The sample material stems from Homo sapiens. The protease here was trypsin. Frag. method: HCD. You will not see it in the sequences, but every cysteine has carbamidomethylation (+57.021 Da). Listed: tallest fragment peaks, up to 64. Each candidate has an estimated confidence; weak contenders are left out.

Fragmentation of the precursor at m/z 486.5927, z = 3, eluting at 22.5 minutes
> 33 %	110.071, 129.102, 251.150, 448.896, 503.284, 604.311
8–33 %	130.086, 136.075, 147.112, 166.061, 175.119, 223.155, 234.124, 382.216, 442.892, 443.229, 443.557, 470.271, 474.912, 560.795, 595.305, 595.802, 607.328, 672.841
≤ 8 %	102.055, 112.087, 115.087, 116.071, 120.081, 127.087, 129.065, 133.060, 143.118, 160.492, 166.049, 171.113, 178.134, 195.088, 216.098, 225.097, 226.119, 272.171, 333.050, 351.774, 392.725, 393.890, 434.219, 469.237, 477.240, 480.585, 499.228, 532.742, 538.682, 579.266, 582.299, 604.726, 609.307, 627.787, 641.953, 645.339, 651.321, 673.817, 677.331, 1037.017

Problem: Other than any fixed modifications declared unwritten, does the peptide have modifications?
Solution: No.

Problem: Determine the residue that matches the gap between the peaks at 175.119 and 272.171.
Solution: The residue mass of proline (P) is 97.053, which matches the gap of 97.052.

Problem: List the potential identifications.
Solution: LHSDLERHPTPR (99%)

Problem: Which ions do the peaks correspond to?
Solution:
y1 175.119
y2 272.171
y4 470.271
y5 607.328
y6²⁺ 382.216
y8²⁺ 503.284
y9²⁺ 560.795
y10²⁺ 604.311
y11²⁺ 672.841
y11³⁺ 448.896
b2 251.150
y10-H2O²⁺ 595.305
y10-NH3²⁺ 595.802
b6-H2O 677.331
a2 223.155
prec-H2O³⁺ 480.585
int. HS 225.097
immonium E 102.055
immonium H 110.071
immonium R-NH3 112.087